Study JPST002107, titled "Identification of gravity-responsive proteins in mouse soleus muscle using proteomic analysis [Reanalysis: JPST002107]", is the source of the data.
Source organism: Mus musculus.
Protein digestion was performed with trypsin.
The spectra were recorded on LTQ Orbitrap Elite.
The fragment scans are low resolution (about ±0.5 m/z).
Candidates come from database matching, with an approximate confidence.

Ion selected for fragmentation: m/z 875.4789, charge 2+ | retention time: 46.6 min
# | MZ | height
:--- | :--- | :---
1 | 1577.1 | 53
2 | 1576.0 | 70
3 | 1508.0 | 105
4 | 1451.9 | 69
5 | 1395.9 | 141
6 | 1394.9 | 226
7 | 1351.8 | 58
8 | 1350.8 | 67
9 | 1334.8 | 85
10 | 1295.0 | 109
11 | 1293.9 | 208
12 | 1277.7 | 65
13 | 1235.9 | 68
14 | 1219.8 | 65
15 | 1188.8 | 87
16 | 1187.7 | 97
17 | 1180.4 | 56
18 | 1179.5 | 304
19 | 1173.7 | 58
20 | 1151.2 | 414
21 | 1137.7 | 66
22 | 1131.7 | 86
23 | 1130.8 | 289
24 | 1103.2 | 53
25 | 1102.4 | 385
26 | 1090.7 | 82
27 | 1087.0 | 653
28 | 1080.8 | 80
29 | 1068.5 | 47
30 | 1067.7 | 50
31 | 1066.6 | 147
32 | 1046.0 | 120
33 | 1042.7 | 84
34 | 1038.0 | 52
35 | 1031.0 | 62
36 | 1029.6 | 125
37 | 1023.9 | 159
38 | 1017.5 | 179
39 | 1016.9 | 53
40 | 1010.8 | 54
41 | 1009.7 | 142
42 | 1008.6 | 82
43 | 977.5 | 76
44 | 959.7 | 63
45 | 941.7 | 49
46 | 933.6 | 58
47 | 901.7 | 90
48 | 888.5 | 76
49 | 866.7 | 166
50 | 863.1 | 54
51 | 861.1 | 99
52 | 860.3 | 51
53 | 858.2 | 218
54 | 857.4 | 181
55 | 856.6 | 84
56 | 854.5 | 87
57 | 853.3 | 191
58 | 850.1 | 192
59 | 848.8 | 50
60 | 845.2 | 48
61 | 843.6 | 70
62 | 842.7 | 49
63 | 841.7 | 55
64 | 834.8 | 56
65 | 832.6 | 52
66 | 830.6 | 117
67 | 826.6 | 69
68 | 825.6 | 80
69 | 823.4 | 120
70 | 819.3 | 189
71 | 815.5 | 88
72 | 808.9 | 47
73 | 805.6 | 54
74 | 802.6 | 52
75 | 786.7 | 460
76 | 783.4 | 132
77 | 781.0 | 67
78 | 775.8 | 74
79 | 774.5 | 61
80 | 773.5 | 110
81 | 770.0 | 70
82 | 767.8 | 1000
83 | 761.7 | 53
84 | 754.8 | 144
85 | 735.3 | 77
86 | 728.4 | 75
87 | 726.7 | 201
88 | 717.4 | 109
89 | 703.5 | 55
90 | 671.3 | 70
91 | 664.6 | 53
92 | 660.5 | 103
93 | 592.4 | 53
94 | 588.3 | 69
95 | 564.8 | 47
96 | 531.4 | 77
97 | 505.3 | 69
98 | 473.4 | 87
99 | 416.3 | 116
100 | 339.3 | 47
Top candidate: GK(cam)LTYTQQLEDLKR (unlikely); (cam)-GKLTYTQQLEDLKR (unlikely)
Neutral mass: 1748.943 Da
Peak identities (top candidate): b3-NH3 (339.3); y3 (416.3); y4 (531.4); a5 (592.4); y5 (660.5); b6-H2O (703.5); y12++ (754.8); y6 (773.5); y6 isotope (774.5); b7-NH3 (832.6); parent-H2O++ (866.7); y7 (901.7); b8-H2O (959.7); b8 (977.5); y8 (1029.6); b9 (1090.7); y9 (1130.8); y9 isotope (1131.7); b10 (1219.8); y10 (1293.9); y10 isotope (1295.0); b11 (1334.8); y11 (1394.9); y11 isotope (1395.9); y12 (1508.0); b13 (1576.0); b13 isotope (1577.1)